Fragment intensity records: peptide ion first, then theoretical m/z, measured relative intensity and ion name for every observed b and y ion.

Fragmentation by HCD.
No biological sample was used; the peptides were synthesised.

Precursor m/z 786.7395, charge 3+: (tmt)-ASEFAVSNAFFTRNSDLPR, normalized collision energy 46
175.12; 74 [y1]
193.13; 2 [y3++]
272.17; 35 [y2]
301.21; 31 [b1]
385.26; 57 [y3]
388.24; 21 [b2]
500.28; 4 [y4]
517.28; 100 [b3]
587.31; 4 [y5]
664.35; 88 [b4]
701.36; 7 [y6]
735.39; 78 [b5]
834.46; 14 [b6]
921.49; 7 [b7]
1035.53; 5 [b8]
1106.57; 3 [b9]

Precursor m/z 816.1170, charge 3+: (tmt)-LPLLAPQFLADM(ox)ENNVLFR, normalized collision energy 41
175.12; 25 [y1]
322.19; 15 [y2]
343.25; 76 [b1]
435.27; 16 [y3]
440.31; 9 [b2]
534.34; 7 [y4]
553.39; 59 [b3]
648.38; 6 [y5]
666.48; 84 [b4]
737.51; 100 [b5]
762.43; 15 [y6]
891.47; 11 [y7]
962.62; 15 [b7]
1038.50; 2 [y8]
1109.69; 4 [b8]
1153.53; 2 [y9]
1222.78; 1 [b9]
1224.57; 3 [y10]

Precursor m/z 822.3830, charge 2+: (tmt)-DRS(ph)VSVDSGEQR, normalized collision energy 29
175.12; 13 [y1]
303.18; 47 [y2]
345.20; 25 [b1]
489.24; 7 [y4]
501.30; 13 [b2]
576.27; 100 [y5]
650.29; 17 [y11++]
691.30; 10 [y6]
735.33; 5 [b11++]
790.37; 9 [y7]
877.40; 10 [y8]
976.47; 12 [y9]
1068.49; 38 [b7]
1143.47; 9 [y10]
1299.57; 10 [y11]
1341.59; 9 [b10]

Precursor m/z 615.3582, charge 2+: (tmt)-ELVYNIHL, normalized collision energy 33
269.16; 98 [y2]
359.21; 6 [b1]
382.24; 6 [y3]
472.30; 10 [b2]
496.29; 2 [y4]
549.81; 31 [b7++]
571.37; 35 [b3]
659.35; 2 [y5]
734.43; 24 [b4]
848.47; 100 [b5]
961.56; 73 [b6]

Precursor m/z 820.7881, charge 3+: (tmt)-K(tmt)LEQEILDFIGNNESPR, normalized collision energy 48
175.12; 32 [y1]
272.17; 28 [y2]
294.22; 31 [b1++]
350.76; 14 [b2++]
359.20; 29 [y3]
415.28; 79 [b3++]
479.31; 55 [b4++]
488.25; 6 [y4]
543.83; 100 [b5++]
587.43; 25 [b1]
600.37; 18 [b6++]
602.29; 5 [y5]
656.92; 6 [b7++]
700.51; 8 [b2]
714.43; 41 [b8++]
716.33; 5 [y6]
773.35; 28 [y7]
787.96; 3 [b9++]
829.55; 15 [b3]
886.44; 11 [y8]
957.61; 11 [b4]
1033.51; 26 [y9]
1086.66; 11 [b5]
1148.53; 6 [y10]
1199.74; 2 [b6]
1261.62; 4 [y11]

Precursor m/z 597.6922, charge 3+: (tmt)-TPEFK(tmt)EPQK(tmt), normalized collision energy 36
301.20; 3 [y3++]
331.22; 48 [b1]
376.28; 15 [y1]
504.33; 4 [y2]
531.32; 9 [b5++]
544.35; 4 [y5++]
557.31; 11 [b3]
595.84; 29 [b6++]
601.39; 52 [y3]
617.88; 17 [y6++]
644.37; 2 [b7++]
682.40; 4 [y7++]
704.38; 2 [b4]
708.40; 6 [b8++]
730.43; 17 [y4]
730.93; 100 [y8++]
1190.68; 3 [b6]

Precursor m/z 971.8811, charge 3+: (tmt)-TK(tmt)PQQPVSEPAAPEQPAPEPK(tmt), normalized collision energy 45
237.17; 2 [y2++]
331.22; 6 [b1]
344.74; 5 [b2++]
376.28; 15 [y1]
457.30; 13 [b4++]
473.33; 100 [y2]
521.33; 31 [b5++]
569.85; 4 [b6++]
602.37; 4 [y3]
619.39; 6 [b7++]
662.90; 3 [b8++]
688.48; 17 [b2]
699.42; 21 [y4]
727.42; 2 [b9++]
770.46; 3 [y5]
785.53; 1 [b3]
867.51; 5 [y6]
913.59; 6 [b4]
1041.65; 6 [b5]

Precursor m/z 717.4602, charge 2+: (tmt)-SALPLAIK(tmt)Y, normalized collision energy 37
182.08; 2 [y1]
317.20; 15 [b1]
388.24; 67 [b2]
501.32; 76 [b3]
539.34; 34 [y2]
598.38; 4 [b4]
626.92; 16 [b8++]
652.42; 20 [y3]
711.46; 18 [b5]
723.46; 21 [y4]
782.50; 30 [b6]
836.54; 7 [y5]
895.58; 17 [b7]
933.60; 100 [y6]
1046.68; 11 [y7]
1117.72; 8 [y8]

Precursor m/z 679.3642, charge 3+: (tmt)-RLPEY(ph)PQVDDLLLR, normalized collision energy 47
175.12; 100 [y1]
193.64; 37 [b1++]
250.18; 5 [b2++]
288.20; 15 [y2]
298.71; 9 [b3++]
363.23; 95 [b4++]
386.27; 48 [b1]
401.29; 11 [y3]
484.74; 44 [b5++]
499.36; 15 [b2]
514.37; 79 [y4]
533.27; 15 [b6++]
534.81; 2 [y9++]
596.41; 3 [b3]
597.30; 32 [b7++]
629.40; 40 [y5]
646.83; 2 [b8++]
704.35; 10 [b9++]
725.45; 29 [b4]
744.43; 22 [y6]
761.86; 14 [b10++]
843.49; 21 [y7]
968.48; 8 [b5]
971.55; 9 [y8]
1068.60; 16 [y9]
1193.59; 2 [b7]

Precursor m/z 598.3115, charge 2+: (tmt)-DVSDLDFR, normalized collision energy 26
175.12; 11 [y1]
322.19; 100 [y2]
345.20; 8 [b1]
444.27; 4 [b2]
531.30; 1 [b3]
550.30; 43 [y4]
646.32; 49 [b4]
752.36; 3 [y6]
759.41; 5 [b5]
851.43; 7 [y7]
874.44; 97 [b6]
1021.50; 10 [b7]

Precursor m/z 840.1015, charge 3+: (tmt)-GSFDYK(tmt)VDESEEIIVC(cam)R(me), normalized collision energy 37
189.13; 61 [y1]
287.19; 12 [b1]
349.17; 7 [y2]
374.22; 11 [b2]
448.23; 12 [y3]
521.29; 6 [b3]
578.82; 29 [b6++]
628.36; 14 [b7++]
636.32; 87 [b4]
674.40; 17 [y5]
685.87; 100 [b8++]
750.39; 27 [b9++]
793.91; 8 [b10++]
799.38; 9 [b5]
803.44; 13 [y6]
858.43; 33 [b11++]
860.46; 7 [y12++]
922.95; 84 [b12++]
941.99; 53 [y13++]
979.49; 42 [b13++]
999.51; 12 [y14++]
1019.52; 17 [y8]
1036.04; 22 [b14++]
1116.56; 8 [y16++]
1148.56; 41 [y9]
1263.59; 23 [y10]
1362.66; 13 [y11]

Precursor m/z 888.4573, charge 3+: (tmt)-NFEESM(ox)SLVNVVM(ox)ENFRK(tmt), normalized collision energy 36
340.23; 8 [y3++]
344.21; 92 [b1]
376.28; 85 [y1]
397.25; 54 [y4++]
461.77; 23 [y5++]
491.28; 46 [b2]
620.32; 92 [b3]
691.38; 15 [y9++]
740.91; 8 [y10++]
749.37; 100 [b4]
793.49; 23 [y4]
797.45; 23 [y11++]
836.40; 62 [b5]
840.97; 15 [y12++]
922.53; 31 [y5]
983.43; 15 [b6]
1069.57; 15 [y6]
1070.47; 38 [b7]
1168.63; 23 [y7]
1183.55; 31 [b8]
1282.62; 15 [b9]
1381.75; 15 [y9]
1396.66; 8 [b10]
1480.81; 8 [y10]

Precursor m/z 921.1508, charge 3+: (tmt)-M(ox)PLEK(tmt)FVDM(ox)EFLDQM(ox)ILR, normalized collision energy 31
175.12; 24 [y1]
377.21; 52 [b1]
401.29; 4 [y3]
537.33; 8 [b5++]
610.86; 12 [b6++]
660.39; 28 [b7++]
676.38; 56 [y5]
716.39; 8 [b4]
717.91; 100 [b8++]
791.41; 12 [y6]
855.95; 16 [b10++]
904.49; 8 [y7]
929.48; 12 [b11++]
986.02; 8 [b12++]
1023.53; 8 [y14++]
1043.54; 40 [b13++]
1051.56; 12 [y8]
1107.56; 8 [b14++]
1180.60; 8 [y9]
1181.08; 8 [b15++]
1193.12; 40 [y17++]
1294.17; 8 [b17++]
1327.64; 28 [y10]
1442.67; 4 [y11]

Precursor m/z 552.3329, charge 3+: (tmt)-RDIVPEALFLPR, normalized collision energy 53
175.12; 17 [y1]
193.64; 14 [b1++]
251.15; 100 [b2++]
272.17; 18 [y2]
307.69; 7 [b3++]
357.23; 5 [b4++]
385.26; 5 [y3]
386.27; 6 [b1]
405.76; 5 [b5++]
470.28; 15 [b6++]
501.30; 19 [b2]
505.80; 4 [b7++]
532.32; 9 [y4]
614.38; 6 [b3]
645.41; 3 [y5]
713.45; 4 [b4]
716.45; 5 [y6]
845.49; 2 [y7]
939.55; 4 [b6]
942.54; 2 [y8]
1010.58; 1 [b7]